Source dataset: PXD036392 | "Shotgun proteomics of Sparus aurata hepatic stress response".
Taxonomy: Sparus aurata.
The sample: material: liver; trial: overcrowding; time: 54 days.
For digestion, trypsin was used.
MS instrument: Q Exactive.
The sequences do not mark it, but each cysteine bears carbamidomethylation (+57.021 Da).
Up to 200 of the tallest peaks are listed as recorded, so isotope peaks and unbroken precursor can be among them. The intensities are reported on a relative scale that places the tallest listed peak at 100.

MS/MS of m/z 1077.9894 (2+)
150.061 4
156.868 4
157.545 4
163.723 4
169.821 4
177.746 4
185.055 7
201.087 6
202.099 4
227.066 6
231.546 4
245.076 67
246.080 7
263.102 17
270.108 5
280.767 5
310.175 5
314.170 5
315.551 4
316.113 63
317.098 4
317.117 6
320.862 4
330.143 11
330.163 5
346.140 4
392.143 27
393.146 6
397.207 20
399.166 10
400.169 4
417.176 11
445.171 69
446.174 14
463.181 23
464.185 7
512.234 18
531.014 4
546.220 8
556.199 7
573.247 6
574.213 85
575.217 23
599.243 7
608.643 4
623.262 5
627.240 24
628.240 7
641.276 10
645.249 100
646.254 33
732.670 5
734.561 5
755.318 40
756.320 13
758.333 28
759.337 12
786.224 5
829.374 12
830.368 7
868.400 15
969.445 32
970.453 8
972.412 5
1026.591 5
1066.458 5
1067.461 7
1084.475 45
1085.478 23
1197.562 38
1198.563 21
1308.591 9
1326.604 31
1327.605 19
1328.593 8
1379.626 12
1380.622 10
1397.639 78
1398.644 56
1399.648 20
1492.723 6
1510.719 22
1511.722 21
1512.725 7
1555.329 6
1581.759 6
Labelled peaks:
internal-EA	201.087
internal-DE-H2O	227.066
internal-DE	245.076
internal-DE 13C	246.080
internal-FD	263.102
y2+	310.175
internal-EAI	314.170
internal-DEA	316.113
internal-DEA 13C	317.117
b3+	330.143
internal-LDT	330.163
internal-FDE	392.143
internal-FDE 13C	393.146
y3+	397.207
a4+	417.176
b4+	445.171
b4+ 13C	446.174
internal-AFDE	463.181
internal-AFDE 13C	464.185
y4+	512.234
a5+	546.220
b5-H2O+	556.199
b5+	574.213
b5+ 13C	575.217
y5-H2O+	623.262
b6-H2O+	627.240
b6-H2O+ 13C	628.240
y5+	641.276
b6+	645.249
b6+ 13C	646.254
y6+	755.318
y6+ 13C	756.320
b7+	758.333
b7+ 13C	759.337
b8+	829.374
y7+	868.400
y8+	969.445
y8+ 13C	970.453
y9-H2O+	1066.458
y9+	1084.475
y9+ 13C	1085.478
y10+	1197.562
y10+ 13C	1198.563
y11-H2O+	1308.591
y11+	1326.604
y11+ 13C	1327.605
y12-H2O+	1379.626
y12-H2O+ 13C	1380.622
y12+	1397.639
y12+ 13C	1398.644
y12+ 13C2	1399.648
y13-H2O+	1492.723
y13+	1510.719
y13+ 13C	1511.722
y13+ 13C2	1512.725
y14+	1581.759
Matches:
1. (pyro)-QAFDEAIAELDTLNEDSYK (firm, 99%)
Calculated monoisotopic mass: 2153.9641 Da | Error: +0.1 ppm | Bonds covered: 15 of 18 | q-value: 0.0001 | Protein match: Tyrosine 3-monooxygenase/tryptophan 5-monooxygenase activation protein beta (YWHAB, A0A671UQC4) | Position in protein: 194-212 | Measured neutral mass: 2153.964 Da | Stretches of unproven order: Q1-F3, Y18-K19